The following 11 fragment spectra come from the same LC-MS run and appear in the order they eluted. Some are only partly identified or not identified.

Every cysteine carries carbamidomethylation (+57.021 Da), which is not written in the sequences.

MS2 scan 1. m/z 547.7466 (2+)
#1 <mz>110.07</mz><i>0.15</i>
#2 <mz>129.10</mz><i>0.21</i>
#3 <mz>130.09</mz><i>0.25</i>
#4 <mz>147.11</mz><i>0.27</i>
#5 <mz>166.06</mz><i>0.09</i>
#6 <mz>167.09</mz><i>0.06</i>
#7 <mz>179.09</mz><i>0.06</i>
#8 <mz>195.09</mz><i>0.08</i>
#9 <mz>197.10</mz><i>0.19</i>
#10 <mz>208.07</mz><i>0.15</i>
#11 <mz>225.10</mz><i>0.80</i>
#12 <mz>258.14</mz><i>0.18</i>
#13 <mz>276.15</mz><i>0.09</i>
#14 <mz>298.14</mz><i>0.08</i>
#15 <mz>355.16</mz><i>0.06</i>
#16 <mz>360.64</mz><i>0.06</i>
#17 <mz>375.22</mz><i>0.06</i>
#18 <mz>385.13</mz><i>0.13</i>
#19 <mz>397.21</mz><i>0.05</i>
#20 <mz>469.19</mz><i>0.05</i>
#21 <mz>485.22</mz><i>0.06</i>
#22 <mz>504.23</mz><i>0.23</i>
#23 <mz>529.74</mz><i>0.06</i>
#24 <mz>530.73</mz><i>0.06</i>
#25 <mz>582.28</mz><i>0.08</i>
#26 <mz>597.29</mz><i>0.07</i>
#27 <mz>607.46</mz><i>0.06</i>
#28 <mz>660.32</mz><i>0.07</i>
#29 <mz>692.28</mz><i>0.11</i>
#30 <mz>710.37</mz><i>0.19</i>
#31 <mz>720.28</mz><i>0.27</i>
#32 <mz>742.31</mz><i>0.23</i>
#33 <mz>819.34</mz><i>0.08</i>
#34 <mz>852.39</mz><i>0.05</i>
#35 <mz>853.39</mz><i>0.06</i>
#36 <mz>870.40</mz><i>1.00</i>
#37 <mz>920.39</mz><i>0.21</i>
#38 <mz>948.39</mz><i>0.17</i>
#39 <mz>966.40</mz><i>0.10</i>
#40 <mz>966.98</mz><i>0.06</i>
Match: SHCIAEVEK + a sodium ion in place of a proton (+21.982 Da) (site open)
Confidence: high, 90%
Ions assigned:
| m/z | ion |
|---|---|
| 870.40 | y7 |
| 225.10 | b2 |
| 147.11 | y1 |
| 720.28 | b6 |
| 130.09 | y1-17 |
| 504.23 | y8^2+ |
| 920.39 | a8 |
| 129.10 | y1-18 |
| 197.10 | a2 |
| 710.37 | y6 |
| 258.14 | y2-18 |
| 948.39 | b8 |
| 110.07 | imm(H) |
| 385.13 | b3 |
| 692.28 | a6 |
| 276.15 | y2 |
| 819.34 | b7 |
| 597.29 | y5 |
| 360.64 | b6^2+ |
| 375.22 | y3 |
| 852.39 | y7-18 |

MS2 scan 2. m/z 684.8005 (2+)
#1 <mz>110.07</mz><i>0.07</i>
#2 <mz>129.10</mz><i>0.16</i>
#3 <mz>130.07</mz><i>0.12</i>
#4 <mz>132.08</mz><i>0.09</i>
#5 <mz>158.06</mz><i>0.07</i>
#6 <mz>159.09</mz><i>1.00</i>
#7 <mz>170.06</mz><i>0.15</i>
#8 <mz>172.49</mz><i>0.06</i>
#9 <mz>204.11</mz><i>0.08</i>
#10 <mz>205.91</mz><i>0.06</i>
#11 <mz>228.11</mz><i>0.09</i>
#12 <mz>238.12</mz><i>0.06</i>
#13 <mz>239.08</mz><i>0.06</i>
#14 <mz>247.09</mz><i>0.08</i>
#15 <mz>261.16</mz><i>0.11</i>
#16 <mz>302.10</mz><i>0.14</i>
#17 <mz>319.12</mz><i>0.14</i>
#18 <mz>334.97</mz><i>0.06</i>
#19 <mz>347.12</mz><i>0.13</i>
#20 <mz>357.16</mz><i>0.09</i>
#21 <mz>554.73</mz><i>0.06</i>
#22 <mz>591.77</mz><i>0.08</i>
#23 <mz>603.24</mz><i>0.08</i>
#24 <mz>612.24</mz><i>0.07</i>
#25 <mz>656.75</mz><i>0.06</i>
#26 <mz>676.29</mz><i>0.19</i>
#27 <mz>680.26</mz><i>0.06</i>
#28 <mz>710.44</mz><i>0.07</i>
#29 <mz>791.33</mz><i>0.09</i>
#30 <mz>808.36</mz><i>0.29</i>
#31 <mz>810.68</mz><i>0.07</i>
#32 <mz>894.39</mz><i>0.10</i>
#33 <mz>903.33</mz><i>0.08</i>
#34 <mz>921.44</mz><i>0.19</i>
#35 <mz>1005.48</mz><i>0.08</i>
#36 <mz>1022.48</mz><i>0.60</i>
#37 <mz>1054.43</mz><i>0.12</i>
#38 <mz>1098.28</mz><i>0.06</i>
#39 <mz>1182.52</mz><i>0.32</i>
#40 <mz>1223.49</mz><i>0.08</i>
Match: WCTISTHEANK with a sodium ion in place of a proton (+21.982 Da) (unlocalised)
Confidence: high, 90%
Ions assigned:
| m/z | ion |
|---|---|
| 159.09 | imm(W) |
| 1022.48 | y9 |
| 1182.52 | y10 |
| 808.36 | y7 |
| 676.29 | precursor-17^2+ |
| 921.44 | y8 |
| 129.10 | y1-18 |
| 319.12 | a2 |
| 347.12 | b2 |
| 261.16 | y2 |
| 791.33 | y7-17 |
| 591.77 | y10^2+ |
| 603.24 | b10-17^2+ |
| 110.07 | imm(H) |
| 554.73 | b9^2+ |

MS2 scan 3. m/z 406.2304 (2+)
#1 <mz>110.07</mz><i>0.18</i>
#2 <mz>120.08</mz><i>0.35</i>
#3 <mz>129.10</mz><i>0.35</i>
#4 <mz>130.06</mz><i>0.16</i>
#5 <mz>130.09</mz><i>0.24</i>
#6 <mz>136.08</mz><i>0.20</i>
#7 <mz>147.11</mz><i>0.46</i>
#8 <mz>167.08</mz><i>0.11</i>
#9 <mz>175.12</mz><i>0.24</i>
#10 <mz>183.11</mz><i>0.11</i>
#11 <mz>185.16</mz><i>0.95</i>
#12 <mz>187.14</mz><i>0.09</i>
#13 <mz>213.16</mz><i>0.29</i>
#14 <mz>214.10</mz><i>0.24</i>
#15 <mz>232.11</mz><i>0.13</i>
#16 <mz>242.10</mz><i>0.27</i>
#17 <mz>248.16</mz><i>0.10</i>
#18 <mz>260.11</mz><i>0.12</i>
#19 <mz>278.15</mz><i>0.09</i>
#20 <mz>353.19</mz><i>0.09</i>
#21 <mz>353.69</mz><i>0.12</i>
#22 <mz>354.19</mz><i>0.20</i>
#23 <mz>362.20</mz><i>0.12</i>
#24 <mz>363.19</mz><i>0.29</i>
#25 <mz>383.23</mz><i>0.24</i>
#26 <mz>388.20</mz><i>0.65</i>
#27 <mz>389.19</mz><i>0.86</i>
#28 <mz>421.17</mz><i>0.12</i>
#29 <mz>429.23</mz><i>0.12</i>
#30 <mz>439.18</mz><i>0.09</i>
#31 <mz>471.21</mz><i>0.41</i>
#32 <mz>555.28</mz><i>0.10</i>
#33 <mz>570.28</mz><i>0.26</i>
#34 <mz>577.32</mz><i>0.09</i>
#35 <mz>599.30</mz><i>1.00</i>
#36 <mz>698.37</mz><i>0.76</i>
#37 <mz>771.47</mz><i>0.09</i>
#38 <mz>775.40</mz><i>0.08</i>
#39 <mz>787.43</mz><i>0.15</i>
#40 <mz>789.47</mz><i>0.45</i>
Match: no reliable match

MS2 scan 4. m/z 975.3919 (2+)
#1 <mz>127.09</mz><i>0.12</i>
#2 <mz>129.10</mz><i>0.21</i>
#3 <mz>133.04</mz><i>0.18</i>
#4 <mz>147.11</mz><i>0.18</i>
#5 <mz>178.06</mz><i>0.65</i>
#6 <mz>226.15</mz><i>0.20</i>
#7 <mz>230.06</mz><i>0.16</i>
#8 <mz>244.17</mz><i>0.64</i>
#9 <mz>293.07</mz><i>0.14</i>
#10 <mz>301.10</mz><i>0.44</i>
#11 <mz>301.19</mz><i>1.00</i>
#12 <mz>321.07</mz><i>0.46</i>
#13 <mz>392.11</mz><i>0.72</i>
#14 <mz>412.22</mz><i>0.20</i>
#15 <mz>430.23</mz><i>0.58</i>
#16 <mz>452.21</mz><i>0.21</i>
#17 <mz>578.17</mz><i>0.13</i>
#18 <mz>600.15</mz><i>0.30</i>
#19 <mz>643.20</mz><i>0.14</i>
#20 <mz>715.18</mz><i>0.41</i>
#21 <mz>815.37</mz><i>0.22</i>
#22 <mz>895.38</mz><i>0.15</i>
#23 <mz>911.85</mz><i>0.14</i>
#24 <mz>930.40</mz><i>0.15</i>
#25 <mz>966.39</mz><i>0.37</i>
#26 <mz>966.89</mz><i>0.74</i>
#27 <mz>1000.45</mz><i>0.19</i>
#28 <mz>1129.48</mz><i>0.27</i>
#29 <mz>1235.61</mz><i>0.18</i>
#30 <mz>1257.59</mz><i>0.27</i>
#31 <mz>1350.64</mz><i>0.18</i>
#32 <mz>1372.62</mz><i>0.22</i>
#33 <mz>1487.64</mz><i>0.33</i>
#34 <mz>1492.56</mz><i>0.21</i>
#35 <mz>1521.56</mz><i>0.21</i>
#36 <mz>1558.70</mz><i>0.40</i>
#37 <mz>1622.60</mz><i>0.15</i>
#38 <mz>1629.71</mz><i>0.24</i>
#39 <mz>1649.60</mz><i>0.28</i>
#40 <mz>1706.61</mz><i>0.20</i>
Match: CCAADDKEACFAVEGPK plus a sodium ion in place of a proton (+21.982 Da), site not determined
Confidence: high, 90%
Ions assigned:
| m/z | ion |
|---|---|
| 301.19 | y3 |
| 966.89 | precursor-17^2+ |
| 392.11 | b3 |
| 244.17 | y2 |
| 430.23 | y4 |
| 321.07 | b2 |
| 966.39 | precursor-18^2+ |
| 1487.64 | y13 |
| 1649.60 | b14 |
| 1257.59 | y11 |
| 1629.71 | y15 |
| 1372.62 | y12 |
| 815.37 | y15^2+ |
| 129.10 | y1-18 |
| 226.15 | y2-18 |
| 412.22 | y4-18 |
| 1706.61 | b15 |
| 147.11 | y1 |
| 133.04 | a1 |
| 895.38 | y16^2+ |
| 293.07 | a2 |
| 578.17 | b5 |

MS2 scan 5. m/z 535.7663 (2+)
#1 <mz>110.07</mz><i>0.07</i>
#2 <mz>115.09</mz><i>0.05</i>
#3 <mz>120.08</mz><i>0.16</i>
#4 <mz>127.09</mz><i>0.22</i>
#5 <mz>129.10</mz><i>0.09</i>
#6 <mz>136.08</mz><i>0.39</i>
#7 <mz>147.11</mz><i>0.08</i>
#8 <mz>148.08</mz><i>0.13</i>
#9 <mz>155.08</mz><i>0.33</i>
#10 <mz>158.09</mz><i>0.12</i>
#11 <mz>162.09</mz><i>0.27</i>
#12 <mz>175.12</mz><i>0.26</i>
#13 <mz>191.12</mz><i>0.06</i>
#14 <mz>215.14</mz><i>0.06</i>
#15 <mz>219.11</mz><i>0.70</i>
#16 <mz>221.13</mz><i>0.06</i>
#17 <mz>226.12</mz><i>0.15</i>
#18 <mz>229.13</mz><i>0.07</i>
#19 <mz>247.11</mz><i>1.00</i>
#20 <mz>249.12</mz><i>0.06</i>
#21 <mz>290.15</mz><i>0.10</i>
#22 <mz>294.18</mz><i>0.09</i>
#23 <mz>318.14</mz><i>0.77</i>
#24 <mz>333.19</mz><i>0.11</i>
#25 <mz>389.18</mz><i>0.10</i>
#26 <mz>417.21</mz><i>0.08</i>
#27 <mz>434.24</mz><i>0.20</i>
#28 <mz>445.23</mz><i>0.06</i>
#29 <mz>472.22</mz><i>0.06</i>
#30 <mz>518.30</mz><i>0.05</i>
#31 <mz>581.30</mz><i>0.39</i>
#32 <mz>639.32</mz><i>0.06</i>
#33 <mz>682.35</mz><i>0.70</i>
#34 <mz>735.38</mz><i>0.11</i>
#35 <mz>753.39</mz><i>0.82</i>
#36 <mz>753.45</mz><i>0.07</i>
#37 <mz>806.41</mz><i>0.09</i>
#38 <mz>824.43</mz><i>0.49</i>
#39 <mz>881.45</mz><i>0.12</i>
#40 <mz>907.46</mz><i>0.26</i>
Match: (+26)-YGAATFTSAR
Confidence: high, 90%
Ions assigned:
| m/z | ion |
|---|---|
| 247.11 | b2 |
| 753.39 | y7 |
| 318.14 | b3 |
| 219.11 | a2 |
| 682.35 | y6 |
| 824.43 | y8 |
| 581.30 | y5 |
| 136.08 | imm(Y) |
| 162.09 | a1 |
| 175.12 | y1 |
| 434.24 | y4 |
| 120.08 | imm(F) |
| 158.09 | y1-17 |
| 881.45 | y9 |
| 333.19 | y3 |
| 735.38 | y7-18 |
| 389.18 | b4 |
| 290.15 | a3 |
| 806.41 | y8-18 |
| 417.21 | y4-17 |
| 229.13 | y2-17 |
| 249.12 | internal TF |
| 472.22 | b5-18 |
| 221.13 | internal TF-28 |

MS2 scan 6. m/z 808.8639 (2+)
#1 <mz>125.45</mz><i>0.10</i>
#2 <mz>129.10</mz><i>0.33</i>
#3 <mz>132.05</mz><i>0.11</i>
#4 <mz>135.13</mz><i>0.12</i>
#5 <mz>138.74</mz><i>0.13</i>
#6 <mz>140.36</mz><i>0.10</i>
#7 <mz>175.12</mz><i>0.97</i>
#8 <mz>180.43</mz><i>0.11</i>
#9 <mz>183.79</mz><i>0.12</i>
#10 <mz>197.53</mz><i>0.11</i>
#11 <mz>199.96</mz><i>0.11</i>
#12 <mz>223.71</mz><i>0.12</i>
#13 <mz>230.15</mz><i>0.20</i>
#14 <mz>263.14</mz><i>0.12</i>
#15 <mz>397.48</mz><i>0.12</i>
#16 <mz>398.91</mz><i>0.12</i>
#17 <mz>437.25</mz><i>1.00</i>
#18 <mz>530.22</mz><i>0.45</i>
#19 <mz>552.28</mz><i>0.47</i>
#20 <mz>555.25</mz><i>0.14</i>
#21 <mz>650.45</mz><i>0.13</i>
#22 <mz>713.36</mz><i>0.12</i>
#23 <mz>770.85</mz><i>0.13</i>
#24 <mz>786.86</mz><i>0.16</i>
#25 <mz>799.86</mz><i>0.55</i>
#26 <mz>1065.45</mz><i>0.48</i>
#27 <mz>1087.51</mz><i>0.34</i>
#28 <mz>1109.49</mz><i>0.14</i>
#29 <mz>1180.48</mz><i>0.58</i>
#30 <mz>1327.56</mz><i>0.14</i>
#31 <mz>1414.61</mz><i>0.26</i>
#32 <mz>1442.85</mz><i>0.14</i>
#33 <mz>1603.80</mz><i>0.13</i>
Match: KTYDSYLGDDYVR + a sodium ion in place of a proton (+21.982 Da) (site open)
Confidence: low, 40%
Ions assigned:
| m/z | ion |
|---|---|
| 437.25 | y3 |
| 175.12 | y1 |
| 1180.48 | b10 |
| 799.86 | precursor-18^2+ |
| 1065.45 | b9 |
| 552.28 | y4 |
| 530.22 | b4 |
| 1087.51 | y9 |
| 230.15 | b2 |
| 263.14 | internal YV |

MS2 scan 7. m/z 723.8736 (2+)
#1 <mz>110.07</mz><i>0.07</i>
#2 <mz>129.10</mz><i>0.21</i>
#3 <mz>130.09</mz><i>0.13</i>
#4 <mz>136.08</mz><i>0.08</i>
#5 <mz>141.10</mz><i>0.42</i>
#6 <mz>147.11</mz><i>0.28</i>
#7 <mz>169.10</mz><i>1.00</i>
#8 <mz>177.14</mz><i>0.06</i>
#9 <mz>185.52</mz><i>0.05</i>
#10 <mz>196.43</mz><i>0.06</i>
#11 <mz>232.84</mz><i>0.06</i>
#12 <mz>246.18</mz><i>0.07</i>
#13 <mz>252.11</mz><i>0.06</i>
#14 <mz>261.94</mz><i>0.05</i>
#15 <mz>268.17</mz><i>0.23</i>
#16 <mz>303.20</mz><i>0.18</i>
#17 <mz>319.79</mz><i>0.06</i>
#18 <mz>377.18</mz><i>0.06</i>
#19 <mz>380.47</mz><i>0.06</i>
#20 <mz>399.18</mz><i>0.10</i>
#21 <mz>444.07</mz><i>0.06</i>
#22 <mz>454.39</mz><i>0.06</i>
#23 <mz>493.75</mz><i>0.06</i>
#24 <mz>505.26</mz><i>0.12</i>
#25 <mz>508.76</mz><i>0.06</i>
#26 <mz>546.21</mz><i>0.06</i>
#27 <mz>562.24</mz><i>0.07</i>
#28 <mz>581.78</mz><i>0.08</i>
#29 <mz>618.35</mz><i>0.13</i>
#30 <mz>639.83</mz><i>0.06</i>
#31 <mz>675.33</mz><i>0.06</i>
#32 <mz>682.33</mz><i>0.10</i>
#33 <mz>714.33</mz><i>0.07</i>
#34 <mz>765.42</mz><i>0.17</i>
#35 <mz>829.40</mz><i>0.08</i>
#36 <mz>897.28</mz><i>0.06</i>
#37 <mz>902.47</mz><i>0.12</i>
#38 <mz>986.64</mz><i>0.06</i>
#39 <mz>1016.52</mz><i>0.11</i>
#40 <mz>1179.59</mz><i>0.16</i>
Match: (+26)-AAVYNHFISDGVK
Confidence: high, 85%
Ions assigned:
| m/z | ion |
|---|---|
| 169.10 | b2 |
| 141.10 | a2 |
| 147.11 | y1 |
| 268.17 | b3 |
| 129.10 | y1-18 |
| 303.20 | y3 |
| 765.42 | y7 |
| 1179.59 | y10 |
| 130.09 | y1-17 |
| 618.35 | y6 |
| 902.47 | y8 |
| 505.26 | y5 |
| 1016.52 | y9 |
| 682.33 | b6 |
| 399.18 | internal NHF |
| 136.08 | imm(Y) |
| 581.78 | y10-17^2+ |
| 829.40 | b7 |
| 246.18 | y2 |
| 110.07 | imm(H) |
| 562.24 | internal YNHF |
| 639.83 | y11^2+ |
| 508.76 | y9^2+ |
| 377.18 | internal VYN |
| 252.11 | internal NH |

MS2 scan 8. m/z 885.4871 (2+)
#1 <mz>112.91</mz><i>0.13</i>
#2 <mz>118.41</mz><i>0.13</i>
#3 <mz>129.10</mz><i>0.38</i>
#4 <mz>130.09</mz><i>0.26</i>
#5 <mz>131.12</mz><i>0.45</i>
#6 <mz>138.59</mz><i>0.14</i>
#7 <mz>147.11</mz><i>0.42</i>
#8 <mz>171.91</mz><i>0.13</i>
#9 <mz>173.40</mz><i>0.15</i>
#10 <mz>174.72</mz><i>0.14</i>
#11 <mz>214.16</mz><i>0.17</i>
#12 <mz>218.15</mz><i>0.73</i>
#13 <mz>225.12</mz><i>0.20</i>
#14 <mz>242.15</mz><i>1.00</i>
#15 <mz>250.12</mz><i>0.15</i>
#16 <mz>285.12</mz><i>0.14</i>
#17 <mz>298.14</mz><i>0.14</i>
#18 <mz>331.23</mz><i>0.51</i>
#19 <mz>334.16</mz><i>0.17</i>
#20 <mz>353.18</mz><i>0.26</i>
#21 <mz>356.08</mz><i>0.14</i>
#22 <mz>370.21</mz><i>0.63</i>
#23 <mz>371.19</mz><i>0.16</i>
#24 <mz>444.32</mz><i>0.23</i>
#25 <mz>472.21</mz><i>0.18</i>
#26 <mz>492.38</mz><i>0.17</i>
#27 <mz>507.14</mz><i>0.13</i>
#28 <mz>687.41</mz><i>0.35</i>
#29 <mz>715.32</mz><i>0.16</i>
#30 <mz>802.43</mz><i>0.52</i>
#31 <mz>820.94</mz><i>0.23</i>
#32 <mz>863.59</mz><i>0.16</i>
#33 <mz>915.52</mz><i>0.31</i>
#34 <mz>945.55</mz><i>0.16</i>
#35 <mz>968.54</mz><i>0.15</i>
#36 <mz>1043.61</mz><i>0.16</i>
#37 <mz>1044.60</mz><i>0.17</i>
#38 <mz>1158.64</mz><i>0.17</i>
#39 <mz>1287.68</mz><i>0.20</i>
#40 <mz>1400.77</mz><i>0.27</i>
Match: LQQLEDKLN(deam)NELLAK
Confidence: high, 95%
Ions assigned:
| m/z | ion |
|---|---|
| 242.15 | b2 |
| 218.15 | y2 |
| 370.21 | b3 |
| 802.43 | y7 |
| 331.23 | y3 |
| 147.11 | y1 |
| 129.10 | y1-18 |
| 687.41 | y6 |
| 915.52 | y8 |
| 1400.77 | y12 |
| 353.18 | b3-17 |
| 130.09 | y1-17 |
| 444.32 | y4 |
| 1287.68 | y11 |
| 225.12 | b2-17 |
| 472.21 | internal LN(deam)NE |
| 1158.64 | y10 |
| 214.16 | a2 |
| 1044.60 | y9 isotope |
| 1043.61 | y9 |
| 371.19 | internal QLE |
| 968.54 | b8 |

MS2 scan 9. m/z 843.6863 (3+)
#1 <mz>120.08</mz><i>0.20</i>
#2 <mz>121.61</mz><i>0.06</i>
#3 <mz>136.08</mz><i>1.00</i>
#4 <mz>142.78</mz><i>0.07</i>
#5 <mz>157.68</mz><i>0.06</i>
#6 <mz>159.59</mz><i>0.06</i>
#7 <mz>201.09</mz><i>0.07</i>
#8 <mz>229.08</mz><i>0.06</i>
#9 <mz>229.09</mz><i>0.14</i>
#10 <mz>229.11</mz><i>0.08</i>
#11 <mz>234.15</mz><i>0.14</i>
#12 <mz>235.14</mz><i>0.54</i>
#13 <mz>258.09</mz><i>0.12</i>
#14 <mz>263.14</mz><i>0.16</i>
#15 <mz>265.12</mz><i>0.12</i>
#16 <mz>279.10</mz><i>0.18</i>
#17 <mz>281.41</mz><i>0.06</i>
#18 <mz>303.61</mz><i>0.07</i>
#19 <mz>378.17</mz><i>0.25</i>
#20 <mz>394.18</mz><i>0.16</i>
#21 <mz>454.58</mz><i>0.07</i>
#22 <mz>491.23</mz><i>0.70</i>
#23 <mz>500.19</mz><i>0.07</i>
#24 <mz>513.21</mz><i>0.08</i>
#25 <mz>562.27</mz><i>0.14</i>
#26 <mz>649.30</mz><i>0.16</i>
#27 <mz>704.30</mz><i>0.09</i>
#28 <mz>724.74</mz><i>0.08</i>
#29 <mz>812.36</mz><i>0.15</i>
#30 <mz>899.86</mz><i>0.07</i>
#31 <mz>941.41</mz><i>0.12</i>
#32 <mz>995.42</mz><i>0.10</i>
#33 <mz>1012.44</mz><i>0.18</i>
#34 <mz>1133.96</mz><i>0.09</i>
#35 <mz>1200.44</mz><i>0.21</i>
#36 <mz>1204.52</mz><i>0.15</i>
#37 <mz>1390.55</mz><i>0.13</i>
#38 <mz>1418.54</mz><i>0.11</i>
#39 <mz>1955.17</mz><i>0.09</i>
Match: VYDYYETDEFAVAEYSAPCSK with a sodium ion in place of a proton (+21.982 Da) (unlocalised)
Confidence: high, 90%
Ions assigned:
| m/z | ion |
|---|---|
| 136.08 | imm(Y) |
| 491.23 | y4 |
| 235.14 | a2 |
| 378.17 | b3 |
| 1200.44 | b9 |
| 120.08 | imm(F) |
| 279.10 | internal YD |
| 1012.44 | y9 |
| 649.30 | y6 |
| 263.14 | b2 |
| 394.18 | y3 |
| 812.36 | y7 |
| 562.27 | y5 |
| 234.15 | y2 |
| 1390.55 | a11 |
| 258.09 | internal PC |
| 941.41 | y8 |
| 1418.54 | b11 |
| 995.42 | y9-17 |
| 1133.96 | y19^2+ |
| 704.30 | b5 |
| 201.09 | internal AE |

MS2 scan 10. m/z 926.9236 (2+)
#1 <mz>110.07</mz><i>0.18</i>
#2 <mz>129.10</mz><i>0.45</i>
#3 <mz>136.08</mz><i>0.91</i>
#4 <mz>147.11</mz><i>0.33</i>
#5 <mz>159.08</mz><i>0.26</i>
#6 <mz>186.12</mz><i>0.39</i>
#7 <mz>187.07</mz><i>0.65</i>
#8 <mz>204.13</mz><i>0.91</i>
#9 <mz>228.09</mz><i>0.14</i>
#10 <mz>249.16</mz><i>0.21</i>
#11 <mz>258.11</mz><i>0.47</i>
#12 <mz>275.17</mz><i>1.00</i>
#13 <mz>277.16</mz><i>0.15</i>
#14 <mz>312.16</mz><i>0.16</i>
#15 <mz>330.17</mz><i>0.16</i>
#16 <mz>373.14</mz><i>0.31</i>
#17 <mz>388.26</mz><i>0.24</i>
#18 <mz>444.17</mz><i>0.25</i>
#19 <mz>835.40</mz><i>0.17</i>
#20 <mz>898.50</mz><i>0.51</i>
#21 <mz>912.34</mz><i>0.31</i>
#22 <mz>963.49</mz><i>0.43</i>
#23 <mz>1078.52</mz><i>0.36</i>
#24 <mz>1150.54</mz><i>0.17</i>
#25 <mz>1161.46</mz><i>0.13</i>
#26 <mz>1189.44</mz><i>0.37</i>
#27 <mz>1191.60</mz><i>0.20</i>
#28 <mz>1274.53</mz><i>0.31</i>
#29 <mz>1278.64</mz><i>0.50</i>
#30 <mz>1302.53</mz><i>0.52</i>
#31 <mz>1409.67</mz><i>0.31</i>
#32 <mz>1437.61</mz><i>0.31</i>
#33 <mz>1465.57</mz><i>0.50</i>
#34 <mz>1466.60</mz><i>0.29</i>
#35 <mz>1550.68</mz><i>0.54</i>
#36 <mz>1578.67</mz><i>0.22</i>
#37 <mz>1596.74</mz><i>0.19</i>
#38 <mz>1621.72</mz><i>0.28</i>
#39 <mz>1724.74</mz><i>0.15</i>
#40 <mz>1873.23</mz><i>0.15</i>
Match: GEADAMSLDGGYLYIAGK with a sodium ion in place of a proton (+21.982 Da) (unlocalised)
Confidence: high, 90%
Ions assigned:
| m/z | ion |
|---|---|
| 275.17 | y3 |
| 136.08 | imm(Y) |
| 204.13 | y2 |
| 187.07 | b2 |
| 1550.68 | a15 |
| 1302.53 | b13 |
| 1278.64 | y12 |
| 258.11 | b3 |
| 129.10 | y1-18 |
| 186.12 | y2-18 |
| 1189.44 | b12 |
| 1078.52 | y10 |
| 147.11 | y1 |
| 912.34 | b9 |
| 1409.67 | y13 |
| 1274.53 | a13 |
| 373.14 | b4 |
| 159.08 | a2 |
| 444.17 | b5 |
| 388.26 | y4 |
| 1578.67 | b15 |
| 249.16 | internal YL-28 |
| 1191.60 | y11 |
| 277.16 | internal YL |
| 1161.46 | a12 |

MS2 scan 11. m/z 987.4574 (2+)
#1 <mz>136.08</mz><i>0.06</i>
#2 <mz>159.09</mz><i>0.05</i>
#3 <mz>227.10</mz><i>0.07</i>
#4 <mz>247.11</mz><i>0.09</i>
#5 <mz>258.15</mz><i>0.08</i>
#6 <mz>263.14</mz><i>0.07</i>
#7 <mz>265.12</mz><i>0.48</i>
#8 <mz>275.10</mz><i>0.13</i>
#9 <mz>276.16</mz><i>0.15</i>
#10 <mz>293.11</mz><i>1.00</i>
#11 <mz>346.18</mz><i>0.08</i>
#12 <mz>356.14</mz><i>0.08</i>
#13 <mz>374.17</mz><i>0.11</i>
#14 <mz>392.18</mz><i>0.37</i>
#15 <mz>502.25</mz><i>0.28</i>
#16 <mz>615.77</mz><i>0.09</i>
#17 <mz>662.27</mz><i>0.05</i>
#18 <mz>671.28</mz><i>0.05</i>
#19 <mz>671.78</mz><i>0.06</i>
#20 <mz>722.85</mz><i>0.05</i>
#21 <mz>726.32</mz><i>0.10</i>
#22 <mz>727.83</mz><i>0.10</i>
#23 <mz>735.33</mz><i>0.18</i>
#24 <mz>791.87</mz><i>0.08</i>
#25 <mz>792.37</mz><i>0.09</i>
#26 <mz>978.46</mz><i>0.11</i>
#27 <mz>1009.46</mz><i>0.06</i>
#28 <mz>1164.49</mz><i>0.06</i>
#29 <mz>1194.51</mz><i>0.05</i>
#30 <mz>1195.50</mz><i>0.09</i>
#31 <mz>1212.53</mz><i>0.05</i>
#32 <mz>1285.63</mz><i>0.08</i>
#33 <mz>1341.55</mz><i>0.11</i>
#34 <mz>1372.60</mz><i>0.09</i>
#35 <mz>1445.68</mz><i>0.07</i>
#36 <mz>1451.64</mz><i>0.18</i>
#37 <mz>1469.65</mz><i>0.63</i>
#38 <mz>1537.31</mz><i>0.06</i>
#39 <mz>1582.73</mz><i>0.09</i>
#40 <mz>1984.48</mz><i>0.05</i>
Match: EYVLPSFEVQLEPEEK + a calcium ion in place of two protons (+37.947 Da) (site open)
Confidence: low, 40%
Ions assigned:
| m/z | ion |
|---|---|
| 293.11 | b2 |
| 1469.65 | y12 |
| 265.12 | a2 |
| 392.18 | b3 |
| 502.25 | y4 |
| 735.33 | y12^2+ |
| 1451.64 | y12-18 |
| 276.16 | y2 |
| 275.10 | b2-18 |
| 978.46 | precursor-18^2+ |
| 374.17 | b3-18 |
| 726.32 | y12-18^2+ |
| 1582.73 | y13 |
| 792.37 | y13^2+ isotope |
| 1372.60 | y11 |
| 791.87 | y13^2+ |
| 258.15 | y2-18 |
| 356.14 | internal PEE |
| 263.14 | internal YV |
| 227.10 | internal PE |
| 1009.46 | y8 |
| 136.08 | imm(Y) |

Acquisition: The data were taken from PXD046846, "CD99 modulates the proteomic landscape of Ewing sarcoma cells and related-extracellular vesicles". Species sampled: Homo sapiens. The study asks how silencing of the surface molecule CD99 changes the proteome of Ewing sarcoma cells and their extracellular vesicles. Stable CD99-silenced (shRNA) and scrambled-control TC-71 cells were compared by label-free proteomics. This deposit holds the vesicle runs: two variants, each with two biological replicates injected twice. Cleaved with trypsin. Instrument for these spectra: Q Exactive.